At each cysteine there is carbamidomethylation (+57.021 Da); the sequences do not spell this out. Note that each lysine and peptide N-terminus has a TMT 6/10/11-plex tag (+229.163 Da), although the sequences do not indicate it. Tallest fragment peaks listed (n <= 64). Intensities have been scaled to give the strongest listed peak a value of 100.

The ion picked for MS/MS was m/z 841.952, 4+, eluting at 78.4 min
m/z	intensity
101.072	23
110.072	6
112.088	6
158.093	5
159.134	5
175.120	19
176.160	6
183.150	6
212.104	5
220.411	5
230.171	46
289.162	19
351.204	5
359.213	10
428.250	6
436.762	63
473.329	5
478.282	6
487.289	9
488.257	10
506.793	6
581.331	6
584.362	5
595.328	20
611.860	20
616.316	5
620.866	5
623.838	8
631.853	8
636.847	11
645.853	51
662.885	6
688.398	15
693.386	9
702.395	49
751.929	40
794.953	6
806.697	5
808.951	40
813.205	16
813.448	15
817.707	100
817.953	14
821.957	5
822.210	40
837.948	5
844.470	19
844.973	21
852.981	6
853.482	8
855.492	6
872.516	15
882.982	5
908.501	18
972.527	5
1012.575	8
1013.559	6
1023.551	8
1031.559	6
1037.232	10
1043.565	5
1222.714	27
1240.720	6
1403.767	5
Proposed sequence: EEQKSETLVNAQQTPLGT(ph)PKENR, probability 98%
Monoisotopic mass: 3363.7644 Da
Intensity explained: 63%
Bonds covered: 15 of 22
Protein: Paralemmin-1 (Palm, Q9Z0P4)
Residues: 128-150
Taxon: Mus musculus
Peak labels:
ion	m/z
Imm-Q	101.072
Imm-R-NH3	112.088
y1-NH3	158.093
y1	175.120
whole tag	230.171
y2	289.162
b1	359.213
y5-NH3++	428.250
y5++	436.762
b4-H2O++	478.282
b4++	487.289
b2	488.257
y7-H3PO4++	506.793
int PKE	584.362
b6++	595.328
y9-H3PO4++	611.860
b3	616.316
b7-H2O++	636.847
b7++	645.853
b8-H2O++	693.386
b8++	702.395
b9++	751.929
b10++	808.951
b11++	844.470
b11++ isotope	844.973
y5-NH3	855.492
y5	872.516
y14-H3PO4++	882.982
b12++	908.501
b13++	972.527
y7-H3PO4	1012.575
y9-H3PO4	1222.714

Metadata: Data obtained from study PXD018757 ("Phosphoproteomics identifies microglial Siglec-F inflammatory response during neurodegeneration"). Organism(s): Mus musculus. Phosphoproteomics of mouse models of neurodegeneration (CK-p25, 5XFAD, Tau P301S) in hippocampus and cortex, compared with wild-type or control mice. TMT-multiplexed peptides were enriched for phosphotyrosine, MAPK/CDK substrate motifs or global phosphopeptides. Sample details: method: TMT labelled, phosphopeptide enrichment, LC-MS/MS. The peptides result from digestion with trypsin. Fragmentation was carried out by HCD.